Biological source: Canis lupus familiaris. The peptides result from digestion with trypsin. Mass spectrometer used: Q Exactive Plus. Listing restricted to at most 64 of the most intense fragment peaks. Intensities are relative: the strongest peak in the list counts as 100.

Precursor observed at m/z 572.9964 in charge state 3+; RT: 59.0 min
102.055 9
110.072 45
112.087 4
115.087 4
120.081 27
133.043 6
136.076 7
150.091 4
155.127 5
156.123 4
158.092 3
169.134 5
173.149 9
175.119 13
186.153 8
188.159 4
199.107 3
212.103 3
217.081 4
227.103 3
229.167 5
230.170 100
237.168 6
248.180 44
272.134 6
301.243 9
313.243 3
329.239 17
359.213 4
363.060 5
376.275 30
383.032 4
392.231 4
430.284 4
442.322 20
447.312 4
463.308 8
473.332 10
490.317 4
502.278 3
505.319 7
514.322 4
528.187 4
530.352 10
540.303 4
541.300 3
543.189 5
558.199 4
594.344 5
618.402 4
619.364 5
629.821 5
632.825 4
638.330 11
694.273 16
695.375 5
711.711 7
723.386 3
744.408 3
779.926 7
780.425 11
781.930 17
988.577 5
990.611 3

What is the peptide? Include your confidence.
(tmt)-VLPPSRDEMSK(tmt), 0.99

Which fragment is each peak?
y1	376.275
y2	463.308
y3	594.344
y4	723.386
y9++	638.330
b1	329.239
b2	442.322
y9-NH3++	629.821
a1	301.243
E immonium	102.055
R-NH3 immonium	112.087
whole tag	230.170

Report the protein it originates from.
Ig-like domain-containing protein (A0A8C0M9B5), residues 433 to 443; it is shared, with other genes numbering 9.

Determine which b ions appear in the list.
b1 and b2.

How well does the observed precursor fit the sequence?
Computed m/z 572.9955, giving +1.6 ppm error.